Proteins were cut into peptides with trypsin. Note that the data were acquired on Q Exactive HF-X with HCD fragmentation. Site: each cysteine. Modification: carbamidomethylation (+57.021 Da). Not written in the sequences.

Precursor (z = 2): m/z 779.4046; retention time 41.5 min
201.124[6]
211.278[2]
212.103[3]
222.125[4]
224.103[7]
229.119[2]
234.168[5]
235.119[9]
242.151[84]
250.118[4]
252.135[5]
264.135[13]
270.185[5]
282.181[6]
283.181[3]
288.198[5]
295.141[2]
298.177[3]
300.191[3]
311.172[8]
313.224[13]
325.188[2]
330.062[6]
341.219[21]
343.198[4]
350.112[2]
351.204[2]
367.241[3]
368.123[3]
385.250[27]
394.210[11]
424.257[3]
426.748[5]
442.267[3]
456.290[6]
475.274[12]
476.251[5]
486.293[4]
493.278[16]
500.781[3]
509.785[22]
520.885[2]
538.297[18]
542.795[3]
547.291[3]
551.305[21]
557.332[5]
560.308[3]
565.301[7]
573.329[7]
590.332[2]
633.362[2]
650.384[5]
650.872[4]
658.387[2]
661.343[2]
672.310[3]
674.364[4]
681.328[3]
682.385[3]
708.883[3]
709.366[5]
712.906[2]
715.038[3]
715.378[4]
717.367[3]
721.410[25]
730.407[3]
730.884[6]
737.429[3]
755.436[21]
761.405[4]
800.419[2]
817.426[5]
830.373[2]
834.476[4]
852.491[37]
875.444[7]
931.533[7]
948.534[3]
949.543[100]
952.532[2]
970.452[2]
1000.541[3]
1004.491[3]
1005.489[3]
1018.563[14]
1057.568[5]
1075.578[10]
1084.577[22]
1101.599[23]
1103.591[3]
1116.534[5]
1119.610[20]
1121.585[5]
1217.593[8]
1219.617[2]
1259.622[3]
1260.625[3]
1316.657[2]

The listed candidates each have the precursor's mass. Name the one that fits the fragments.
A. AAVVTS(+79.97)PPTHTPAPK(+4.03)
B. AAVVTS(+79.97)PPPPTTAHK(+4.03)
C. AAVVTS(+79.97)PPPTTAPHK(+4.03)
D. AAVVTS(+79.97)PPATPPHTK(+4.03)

C, which is AAVVTS(+79.97)PPPTTAPHK(+4.03). Count of matched b and y ions: 11 for A, 13 for B, 16 for C and 12 for D.

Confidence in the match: confident, 99%
Ions assigned:
201.124	VT internal
235.119	PH internal
242.151	b(3)
270.185	y(2)-H2O
282.181	VVT-H2O internal
288.198	y(2)
300.191	VVT internal
313.224	a(4)
341.219	b(4)
350.112	VTS(+79.97)-H2O internal
367.241	y(3)-H2O
368.123	VTS(+79.97) internal
385.250	y(3)
424.257	b(5)-H2O
426.748	y(8)^2
442.267	b(5)
456.290	y(4)
475.274	y(9)^2
509.785	y(10)-H3PO4^2
557.332	y(5)
560.308	y(11)-H3PO4^2
565.301	PPPTTA internal
658.387	y(6)
737.429	y(7)-H2O
755.436	y(7)
834.476	y(8)-H2O
852.491	y(8)
931.533	y(9)-H2O
949.543	y(9)
1018.563	y(10)-H3PO4
1075.578	b(12)-H3PO4
1116.534	y(10)
1119.610	y(11)-H3PO4
1217.593	y(11)
1316.657	y(12)